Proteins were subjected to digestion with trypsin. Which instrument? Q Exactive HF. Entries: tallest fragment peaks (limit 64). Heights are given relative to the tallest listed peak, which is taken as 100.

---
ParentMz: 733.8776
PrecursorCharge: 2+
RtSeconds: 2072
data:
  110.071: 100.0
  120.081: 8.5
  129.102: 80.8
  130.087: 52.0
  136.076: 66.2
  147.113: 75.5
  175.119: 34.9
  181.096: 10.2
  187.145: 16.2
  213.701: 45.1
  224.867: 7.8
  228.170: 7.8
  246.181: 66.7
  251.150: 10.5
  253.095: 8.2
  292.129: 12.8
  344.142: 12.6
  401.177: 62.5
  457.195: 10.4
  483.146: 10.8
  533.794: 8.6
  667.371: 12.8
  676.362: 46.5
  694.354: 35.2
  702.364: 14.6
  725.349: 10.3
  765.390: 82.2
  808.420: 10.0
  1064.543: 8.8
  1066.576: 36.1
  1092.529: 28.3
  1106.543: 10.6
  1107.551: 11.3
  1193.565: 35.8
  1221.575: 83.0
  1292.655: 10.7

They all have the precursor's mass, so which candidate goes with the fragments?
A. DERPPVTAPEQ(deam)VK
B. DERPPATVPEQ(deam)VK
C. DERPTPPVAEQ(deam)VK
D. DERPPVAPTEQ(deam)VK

D
How many b and y ions match? 9 for A, 8 for B, 8 for C and 11 for D.

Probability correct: 99%
Interpreted peaks:
mz,ion
129.102,y1-H2O+
130.087,y1-NH3+
147.113,y1+
228.170,y2-H2O+
246.181,y2+
401.177,b3+
457.195,internal PTEQ(deam)
533.794,y10++
676.362,y12++
694.354,b6+
702.364,y6+
765.390,b7+
1066.576,y10+
1092.529,b10+
1221.575,b11+